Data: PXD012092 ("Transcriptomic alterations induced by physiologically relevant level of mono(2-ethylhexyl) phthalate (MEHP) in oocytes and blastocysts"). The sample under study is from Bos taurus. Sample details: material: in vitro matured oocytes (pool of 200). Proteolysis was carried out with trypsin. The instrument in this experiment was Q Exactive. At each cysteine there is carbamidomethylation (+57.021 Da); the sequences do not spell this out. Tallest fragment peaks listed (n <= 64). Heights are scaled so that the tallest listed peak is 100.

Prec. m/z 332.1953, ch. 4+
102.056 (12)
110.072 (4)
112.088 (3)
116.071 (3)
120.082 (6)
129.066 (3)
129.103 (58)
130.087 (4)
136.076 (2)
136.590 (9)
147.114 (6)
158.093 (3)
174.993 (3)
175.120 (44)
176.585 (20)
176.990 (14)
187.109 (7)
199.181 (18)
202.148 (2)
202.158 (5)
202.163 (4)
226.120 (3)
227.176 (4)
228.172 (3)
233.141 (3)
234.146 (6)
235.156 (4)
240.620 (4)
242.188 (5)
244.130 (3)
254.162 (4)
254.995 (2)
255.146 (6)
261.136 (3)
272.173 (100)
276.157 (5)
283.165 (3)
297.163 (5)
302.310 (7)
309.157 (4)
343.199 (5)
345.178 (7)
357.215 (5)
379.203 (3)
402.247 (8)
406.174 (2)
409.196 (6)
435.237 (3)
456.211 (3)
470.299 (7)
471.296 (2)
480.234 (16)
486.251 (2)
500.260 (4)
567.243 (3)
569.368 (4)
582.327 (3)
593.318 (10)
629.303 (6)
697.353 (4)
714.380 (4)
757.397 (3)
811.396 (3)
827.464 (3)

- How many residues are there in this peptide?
  Residue count: 11.

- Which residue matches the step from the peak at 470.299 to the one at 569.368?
  The gap comes to 99.069. The residue that fits is valine (V), residue mass 99.068.

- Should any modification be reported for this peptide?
  No reportable modification.

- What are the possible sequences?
  * LLKDVKENNPR - high

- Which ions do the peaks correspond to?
  102.056 imm(E) | 112.088 imm(R-NH3) | 136.590 y2++ | 158.093 y1-NH3 | 175.120 y1 | 199.181 a2 | 227.176 b2 | 228.172 internal VK | 242.188 internal LK | 244.130 internal KD | 254.162 y2-H2O | 255.146 y2-NH3 | 272.173 y2 | 343.199 internal KDV | 357.215 internal LKD | 379.203 y6++ | 470.299 b4 | 471.296 internal KDVK | 486.251 y8++ | 500.260 y4 | 569.368 b5 | 629.303 y5 | 757.397 y6

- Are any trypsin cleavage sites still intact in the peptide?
  2, on the C-terminal side of K3 and K6.